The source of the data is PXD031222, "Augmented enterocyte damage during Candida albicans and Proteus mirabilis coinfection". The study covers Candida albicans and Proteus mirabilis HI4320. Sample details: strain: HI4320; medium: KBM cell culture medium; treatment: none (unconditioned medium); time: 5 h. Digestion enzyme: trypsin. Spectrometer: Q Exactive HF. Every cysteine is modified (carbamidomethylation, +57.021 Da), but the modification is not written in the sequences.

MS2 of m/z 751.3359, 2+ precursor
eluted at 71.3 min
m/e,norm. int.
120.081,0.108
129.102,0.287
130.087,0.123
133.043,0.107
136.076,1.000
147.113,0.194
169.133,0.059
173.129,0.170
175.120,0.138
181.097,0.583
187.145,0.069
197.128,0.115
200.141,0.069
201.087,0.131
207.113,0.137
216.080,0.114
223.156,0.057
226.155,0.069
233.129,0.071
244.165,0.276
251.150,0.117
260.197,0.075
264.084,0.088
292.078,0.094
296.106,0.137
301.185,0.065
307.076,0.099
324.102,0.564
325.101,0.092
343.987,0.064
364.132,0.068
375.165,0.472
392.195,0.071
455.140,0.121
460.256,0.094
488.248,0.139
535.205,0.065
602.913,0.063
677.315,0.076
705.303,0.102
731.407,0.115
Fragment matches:
129.10  y1-H2O
130.09  y1-NH3
133.04  imm. C(cam)
136.08  imm. Y
147.11  y1
226.16  y2-H2O
244.17  y2
296.11  a2
324.10  b2
375.17  PYN internal
455.14  b3
488.25  PYNI internal
731.41  y6
Top hit: YCMVGCPYNIPK 90%
Modified residues: only the fixed ones; Calculated mass: 1500.6564 Da; Bond coverage: 5 of 11; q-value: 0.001; Taxon: Proteus mirabilis; Observed mass: 1500.657 Da